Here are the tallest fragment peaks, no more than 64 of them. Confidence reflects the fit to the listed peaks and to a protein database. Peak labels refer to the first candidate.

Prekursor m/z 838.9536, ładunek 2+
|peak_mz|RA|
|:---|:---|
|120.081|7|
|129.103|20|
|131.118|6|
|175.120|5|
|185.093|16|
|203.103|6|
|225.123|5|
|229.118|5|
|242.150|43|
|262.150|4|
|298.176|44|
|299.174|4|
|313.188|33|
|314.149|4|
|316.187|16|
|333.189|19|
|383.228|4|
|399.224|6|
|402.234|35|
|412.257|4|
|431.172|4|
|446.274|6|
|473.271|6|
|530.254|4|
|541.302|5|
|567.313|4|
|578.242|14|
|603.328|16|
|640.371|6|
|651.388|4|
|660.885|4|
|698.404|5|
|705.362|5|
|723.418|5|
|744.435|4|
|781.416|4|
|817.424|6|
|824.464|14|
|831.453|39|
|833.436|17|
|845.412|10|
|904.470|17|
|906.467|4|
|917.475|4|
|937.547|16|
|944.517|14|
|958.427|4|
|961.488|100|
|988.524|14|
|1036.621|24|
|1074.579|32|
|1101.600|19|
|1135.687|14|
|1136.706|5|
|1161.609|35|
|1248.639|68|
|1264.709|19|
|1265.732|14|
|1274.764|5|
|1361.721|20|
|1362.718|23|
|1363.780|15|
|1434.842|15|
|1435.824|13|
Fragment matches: 175.12: y1+; 262.15: y2+; 333.19: y3+; 446.27: y4+; 705.36: y6+; 833.44: y7+; 904.47: y8+; 961.49: y9+; 1074.58: y10+; 1161.61: y11+; 1248.64: y12+; 1361.72: y13+; 203.10: b2+; 316.19: b3+; 603.33: b6+; 185.09: b2-H2O+; 298.18: b3-H2O+; 698.40: b7-H2O+; 242.15: internal LGA; 1362.72: y13+ isotope
Possible identities:
1) TTLLSSLGAQC[Carbamidomethyl]VIASR - very strong, 99%
PTMs: carbamidomethylation on C11; Error: -0.0 ppm; Bond coverage: 13 of 15; Protein's organism: Homo sapiens

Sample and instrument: The specimen is from Homo sapiens. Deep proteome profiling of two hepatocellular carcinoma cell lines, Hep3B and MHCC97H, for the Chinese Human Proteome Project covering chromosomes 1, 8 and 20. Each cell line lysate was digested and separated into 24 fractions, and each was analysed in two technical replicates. Conditions of this sample: run type: fraction series; strain: Hep3B; material: cells; health: hepatocellular carcinoma; method: Q Exactive, data-dependent LC-MS/MS; fraction: fraction 17. Fragment ions were generated by HCD.